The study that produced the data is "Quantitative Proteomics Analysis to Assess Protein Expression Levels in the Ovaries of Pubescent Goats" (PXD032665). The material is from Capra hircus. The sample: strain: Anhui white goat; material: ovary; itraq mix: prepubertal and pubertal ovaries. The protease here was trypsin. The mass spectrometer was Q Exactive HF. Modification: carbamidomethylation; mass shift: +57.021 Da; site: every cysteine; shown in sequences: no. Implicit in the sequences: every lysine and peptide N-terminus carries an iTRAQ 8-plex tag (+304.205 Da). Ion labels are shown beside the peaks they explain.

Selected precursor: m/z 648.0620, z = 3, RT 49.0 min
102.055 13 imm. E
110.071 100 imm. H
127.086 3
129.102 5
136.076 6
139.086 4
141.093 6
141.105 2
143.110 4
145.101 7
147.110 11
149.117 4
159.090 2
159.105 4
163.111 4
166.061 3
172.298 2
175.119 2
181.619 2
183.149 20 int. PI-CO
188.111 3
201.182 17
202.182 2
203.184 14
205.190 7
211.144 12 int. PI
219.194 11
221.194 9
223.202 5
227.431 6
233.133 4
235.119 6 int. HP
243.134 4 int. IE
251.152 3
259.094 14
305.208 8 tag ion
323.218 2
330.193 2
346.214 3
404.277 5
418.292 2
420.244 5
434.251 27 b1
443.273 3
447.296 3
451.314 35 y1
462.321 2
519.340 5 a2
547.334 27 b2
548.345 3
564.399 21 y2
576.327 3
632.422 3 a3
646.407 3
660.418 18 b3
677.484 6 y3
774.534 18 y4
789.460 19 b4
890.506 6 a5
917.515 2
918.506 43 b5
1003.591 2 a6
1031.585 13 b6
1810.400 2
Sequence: ELIEELHPIIK
Confidence: 0.99
PTMs: only the fixed ones; Chemical formula: C76[13C]14H152N20[15N]2O24; Monoisotopic mass: 1941.1760 Da; Precursor error: -6.1 ppm; Matched intensity: 66%; From protein: FRY like transcription coactivator (FRYL, A0A452EB60); Location: 950-960; Species: Capra hircus; Precursor neutral mass: 1941.164 Da